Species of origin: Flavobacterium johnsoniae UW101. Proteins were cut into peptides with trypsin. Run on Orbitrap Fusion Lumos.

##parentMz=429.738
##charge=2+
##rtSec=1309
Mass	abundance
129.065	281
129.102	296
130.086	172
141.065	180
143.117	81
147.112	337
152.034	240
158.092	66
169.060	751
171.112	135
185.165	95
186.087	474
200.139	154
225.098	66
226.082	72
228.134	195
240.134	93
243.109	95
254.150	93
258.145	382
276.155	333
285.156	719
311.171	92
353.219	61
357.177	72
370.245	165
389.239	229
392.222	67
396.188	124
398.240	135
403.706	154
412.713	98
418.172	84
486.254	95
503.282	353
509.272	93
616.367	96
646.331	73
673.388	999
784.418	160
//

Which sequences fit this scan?
GQGINIEK
How sure: 0.99
Next best: n/a

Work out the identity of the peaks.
[(129.102, "y1-18"), (130.086, "y1-17"), (143.117, "int(GI-28)"), (147.112, "y1"), (158.092, "a2"), (169.060, "b2-17"), (171.112, "int(GI)"), (186.087, "b2"), (200.139, "int(IN-28)"), (225.098, "b3-18"), (226.082, "b3-17"), (228.134, "int(IN)"), (243.109, "b3"), (258.145, "y2-18"), (276.155, "y2"), (285.156, "int(GIN)"), (357.177, "int(NIE)"), (389.239, "y3"), (392.222, "y7-18^2+"), (398.240, "int(GINI)"), (486.254, "y4-17"), (503.282, "y4"), (616.367, "y5"), (673.388, "y6"), (784.418, "y7-17")]

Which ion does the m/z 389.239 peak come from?
The peak at m/z 389.239 is y3: the last 3 residues (IEK), charge 1+.

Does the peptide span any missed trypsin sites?
Missed cleavages: none.

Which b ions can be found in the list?
b2 and b3.